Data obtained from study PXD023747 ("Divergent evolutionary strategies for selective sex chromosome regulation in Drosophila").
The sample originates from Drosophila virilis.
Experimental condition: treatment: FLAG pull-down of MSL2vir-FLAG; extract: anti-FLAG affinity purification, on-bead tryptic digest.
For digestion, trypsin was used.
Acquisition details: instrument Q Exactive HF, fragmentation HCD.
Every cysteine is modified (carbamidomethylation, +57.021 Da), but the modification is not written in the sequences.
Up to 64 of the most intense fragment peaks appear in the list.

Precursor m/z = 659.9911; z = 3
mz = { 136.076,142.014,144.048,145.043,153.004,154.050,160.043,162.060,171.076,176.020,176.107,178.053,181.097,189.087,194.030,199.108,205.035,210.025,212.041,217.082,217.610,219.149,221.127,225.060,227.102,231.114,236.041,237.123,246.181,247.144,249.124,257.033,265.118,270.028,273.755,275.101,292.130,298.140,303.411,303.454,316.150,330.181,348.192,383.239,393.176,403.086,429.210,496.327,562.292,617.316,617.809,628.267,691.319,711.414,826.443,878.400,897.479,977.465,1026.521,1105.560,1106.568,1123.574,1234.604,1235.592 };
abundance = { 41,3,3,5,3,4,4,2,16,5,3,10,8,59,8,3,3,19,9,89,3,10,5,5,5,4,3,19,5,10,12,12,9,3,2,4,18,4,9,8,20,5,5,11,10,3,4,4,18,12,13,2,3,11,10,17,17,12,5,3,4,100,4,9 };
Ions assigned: 246.181 is y2, 383.239 is y3, 496.327 is y4, 711.414 is y6, 826.443 is y7, 897.479 is y8, 1026.521 is y9, 1123.574 is y10, 562.292 is y10^2+, 217.082 is b2, 316.150 is b3, 1105.560 is y10-18, 1234.604 is y11-17, 617.316 is y11-18^2+, 617.809 is y11-17^2+, 298.140 is b3-18, 189.087 is a2, 199.108 is PE-28 internal, 219.149 is VF-28 internal, 221.127 is FT-28 internal, 227.102 is PE internal, 231.114 is FT-18 internal, 237.123 is TY-28 internal, 247.144 is VF internal, 249.124 is FT internal, 265.118 is TY internal, 292.130 is YQ internal, 330.181 is VFT-18 internal, 348.192 is VFT internal, 393.176 is TYQ internal, 136.076 is immonium Y
Best candidate: SEVFTYQPEADNTLHVK [high, 99%]
PTMs: none; Error: +1.8 ppm; Explained intensity: 72%; Backbone bonds with an ion: 10 of 16; Protein: Nucleolar protein 58 (Dvir\GJ17567, B4LRP1); Species: Drosophila virilis